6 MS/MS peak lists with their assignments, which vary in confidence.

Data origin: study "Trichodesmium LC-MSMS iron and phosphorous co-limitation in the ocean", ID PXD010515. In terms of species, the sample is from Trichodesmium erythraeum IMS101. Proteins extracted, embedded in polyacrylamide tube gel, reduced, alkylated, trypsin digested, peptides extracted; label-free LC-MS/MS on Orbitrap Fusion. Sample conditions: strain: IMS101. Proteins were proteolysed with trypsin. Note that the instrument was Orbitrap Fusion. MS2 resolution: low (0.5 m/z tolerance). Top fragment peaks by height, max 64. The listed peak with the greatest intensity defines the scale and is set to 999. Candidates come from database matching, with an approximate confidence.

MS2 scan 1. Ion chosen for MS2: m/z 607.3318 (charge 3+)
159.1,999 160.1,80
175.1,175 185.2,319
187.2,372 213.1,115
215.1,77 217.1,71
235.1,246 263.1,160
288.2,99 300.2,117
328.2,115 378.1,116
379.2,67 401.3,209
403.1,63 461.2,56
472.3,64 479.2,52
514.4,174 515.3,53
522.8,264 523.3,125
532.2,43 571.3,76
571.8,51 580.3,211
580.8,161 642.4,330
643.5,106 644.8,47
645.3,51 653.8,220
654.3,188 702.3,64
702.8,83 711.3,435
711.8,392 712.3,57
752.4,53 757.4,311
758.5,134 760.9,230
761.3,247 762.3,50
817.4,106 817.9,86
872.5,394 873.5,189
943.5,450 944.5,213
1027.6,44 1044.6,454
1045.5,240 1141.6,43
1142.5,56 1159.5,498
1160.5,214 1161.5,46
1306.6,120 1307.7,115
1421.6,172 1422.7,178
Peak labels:
ion	m/z
y1	175.1
y2	288.2
y3	401.3
y4	514.4
y5	642.4
y6	757.4
y7	872.5
y8	943.5
y8²⁺	472.3
y9	1044.6
y9²⁺	522.8
y10	1159.5
y10²⁺	580.3
y12	1421.6
y12²⁺	711.3
y13²⁺	761.3
y14²⁺	817.4
b2	187.2
b3	300.2
b10²⁺	532.2
y9-NH3	1027.6
y10-H2O	1141.6
y10-NH3	1142.5
y10-H2O²⁺	571.3
a2	159.1
y11²⁺ or b12²⁺	653.8
y12-NH3²⁺ or y12-H2O²⁺	702.8
y11 or b12	1306.6
y4 isotope	515.3
y5 isotope	643.5
y6 isotope	758.5
y7 isotope	873.5
y8 isotope	944.5
y10 isotope	1160.5
y12 isotope	1422.7
Call: SVIVDFDTADDKILLR
P(correct): 99%
Could also be: -
Error: +0.5 ppm | Protein match: Hemolysin-type calcium-binding region (Tery_1355, Q116A6) | Location: 513-528 | Organism: Trichodesmium erythraeum

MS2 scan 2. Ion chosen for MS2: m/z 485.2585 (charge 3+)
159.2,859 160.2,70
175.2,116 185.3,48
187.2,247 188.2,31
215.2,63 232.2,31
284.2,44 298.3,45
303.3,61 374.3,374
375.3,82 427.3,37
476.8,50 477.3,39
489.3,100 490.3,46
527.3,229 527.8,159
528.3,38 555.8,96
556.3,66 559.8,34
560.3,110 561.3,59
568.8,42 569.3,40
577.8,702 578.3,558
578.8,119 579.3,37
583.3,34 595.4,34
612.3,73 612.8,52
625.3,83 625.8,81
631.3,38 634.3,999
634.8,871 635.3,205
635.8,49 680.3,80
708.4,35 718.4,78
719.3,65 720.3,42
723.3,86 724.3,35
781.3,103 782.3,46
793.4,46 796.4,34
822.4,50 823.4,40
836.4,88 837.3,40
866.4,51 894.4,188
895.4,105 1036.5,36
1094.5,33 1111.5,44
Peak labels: none
Call: unassigned

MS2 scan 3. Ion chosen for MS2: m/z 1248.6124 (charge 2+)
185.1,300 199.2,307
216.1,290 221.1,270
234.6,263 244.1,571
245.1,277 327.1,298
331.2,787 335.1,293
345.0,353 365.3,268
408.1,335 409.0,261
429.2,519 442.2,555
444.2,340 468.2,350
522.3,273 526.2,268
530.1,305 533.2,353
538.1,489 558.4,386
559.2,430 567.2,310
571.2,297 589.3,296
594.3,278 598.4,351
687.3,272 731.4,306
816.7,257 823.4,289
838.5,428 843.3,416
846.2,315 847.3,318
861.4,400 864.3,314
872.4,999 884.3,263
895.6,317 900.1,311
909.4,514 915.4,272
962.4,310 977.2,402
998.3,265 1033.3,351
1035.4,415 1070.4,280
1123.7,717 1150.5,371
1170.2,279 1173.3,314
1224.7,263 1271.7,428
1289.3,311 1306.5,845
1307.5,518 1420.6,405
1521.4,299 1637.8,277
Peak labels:
ion	m/z
y2	244.1
y3	331.2
y4	444.2
y5	558.4
y6	687.3
y8	872.4
y12	1306.5
b8-NH3	843.3
a2	185.1
y12 isotope	1307.5
Call: LVSQETDSDTISSFLGQENLSPK selected as M+1
P(correct): 90%
Could also be: -
Protein match: Sodium/proline symporter (Tery_2974, Q110E2) | Location: 100-122 | Organism: Trichodesmium erythraeum

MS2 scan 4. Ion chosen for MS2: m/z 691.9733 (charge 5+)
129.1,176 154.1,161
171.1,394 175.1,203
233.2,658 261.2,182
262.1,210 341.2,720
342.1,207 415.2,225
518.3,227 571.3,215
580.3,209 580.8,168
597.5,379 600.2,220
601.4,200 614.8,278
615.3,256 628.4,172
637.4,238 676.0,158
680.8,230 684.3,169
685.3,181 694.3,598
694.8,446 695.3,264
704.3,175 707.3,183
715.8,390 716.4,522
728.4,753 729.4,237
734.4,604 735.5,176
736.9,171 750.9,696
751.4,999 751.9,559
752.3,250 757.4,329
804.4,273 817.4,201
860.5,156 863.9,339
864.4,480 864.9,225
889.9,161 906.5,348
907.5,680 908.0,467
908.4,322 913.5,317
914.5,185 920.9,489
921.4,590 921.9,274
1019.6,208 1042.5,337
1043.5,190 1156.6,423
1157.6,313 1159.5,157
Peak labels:
ion	m/z
y2	262.1
y4	518.3
y6	728.4
y8	913.5
y9	1042.5
y13²⁺	715.8
b2	171.1
b6	684.3
b11	1159.5
b11²⁺	580.3
b13²⁺	694.3
b14²⁺	750.9
b16²⁺	864.4
b17²⁺	921.4
b19³⁺	676.0
y1-H2O	129.1
y6 isotope	729.4
y8 isotope	914.5
y9 isotope	1043.5
Call: VAQQEKPGAIHIDLPENIAAMSVEGKPLKQDK selected as M+1
P(correct): 99%
Could also be: -
Protein match: Acetolactate synthase, large subunit (Tery_1928, Q113Z1) | Location: 144-175 | Organism: Trichodesmium erythraeum

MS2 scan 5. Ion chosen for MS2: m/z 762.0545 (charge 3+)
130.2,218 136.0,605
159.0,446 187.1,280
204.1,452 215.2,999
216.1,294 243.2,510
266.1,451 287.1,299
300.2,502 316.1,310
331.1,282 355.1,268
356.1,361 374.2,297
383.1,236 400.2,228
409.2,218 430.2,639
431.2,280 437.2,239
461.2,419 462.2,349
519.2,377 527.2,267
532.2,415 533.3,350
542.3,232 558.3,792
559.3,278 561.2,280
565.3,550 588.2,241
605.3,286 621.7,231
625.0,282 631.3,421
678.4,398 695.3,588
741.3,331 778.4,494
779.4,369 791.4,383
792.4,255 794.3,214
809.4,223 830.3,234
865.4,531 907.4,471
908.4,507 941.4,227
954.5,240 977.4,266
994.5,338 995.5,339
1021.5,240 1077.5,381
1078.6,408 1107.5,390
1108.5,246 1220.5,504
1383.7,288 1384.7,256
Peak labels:
ion	m/z
y2	204.1
y4	430.2
y5	558.3
y6	695.3
y7	794.3
y8	865.4
y9	994.5
y10	1107.5
y11	1220.5
y12	1383.7
y19²⁺	1021.5
b2	243.2
b3	300.2
y2-NH3	187.1
y9-NH3	977.4
a2	215.2
immonium Y	136.0
y5 isotope	559.3
y10 isotope	1108.5
y12 isotope	1384.7
Call: IEGADSQSLYLLEAVHKPEGQ
P(correct): 99%
Could also be: -
Error: +1.5 ppm | Protein match: Uncharacterized protein (Tery_4593, Q10W05) | Location: 249-269 | Organism: Trichodesmium erythraeum

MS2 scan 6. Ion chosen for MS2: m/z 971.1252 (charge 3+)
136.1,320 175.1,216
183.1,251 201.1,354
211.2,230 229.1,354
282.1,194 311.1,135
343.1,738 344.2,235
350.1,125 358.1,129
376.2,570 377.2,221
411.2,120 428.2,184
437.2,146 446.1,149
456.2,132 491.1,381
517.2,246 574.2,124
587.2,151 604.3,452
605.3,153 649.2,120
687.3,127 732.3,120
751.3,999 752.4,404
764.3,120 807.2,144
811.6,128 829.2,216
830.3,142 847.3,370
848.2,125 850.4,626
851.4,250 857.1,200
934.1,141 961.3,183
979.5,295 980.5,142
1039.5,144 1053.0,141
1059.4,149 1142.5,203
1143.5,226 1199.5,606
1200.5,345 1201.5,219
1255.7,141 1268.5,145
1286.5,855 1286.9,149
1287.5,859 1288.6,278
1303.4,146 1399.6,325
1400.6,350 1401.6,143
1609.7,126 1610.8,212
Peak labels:
ion	m/z
y1	175.1
y3	376.2
y4	491.1
y5	604.3
y6	751.3
y7	850.4
y8	979.5
y9	1142.5
y10	1199.5
y11	1286.5
y12	1399.6
y14	1609.7
b2	229.1
b3	343.1
b4	456.2
b10	1059.4
b16²⁺	857.1
b23²⁺	1268.5
y3-H2O	358.1
b2-H2O	211.2
a2	201.1
a4	428.2
y5-NH3 or b11²⁺	587.2
y8-H2O or y17-H2O²⁺	961.3
immonium Y	136.1
y5 isotope	605.3
y6 isotope	752.4
y7 isotope	851.4
y8 isotope	980.5
y10 isotope	1200.5
y12 isotope	1400.6
Call: DLNIN[Deamidated]GTQDSNEPIISGYEVFLDSNR
P(correct): 75%
Could also be: DLNINGTQDSN[Deamidated]EPIISGYEVFLDSNR (5%); DLNINGTQ[Deamidated]DSNEPIISGYEVFLDSNR (5%)
Protein match: Cna B-type (Tery_3498, Q10YT6) | Location: 135-160 | Organism: Trichodesmium erythraeum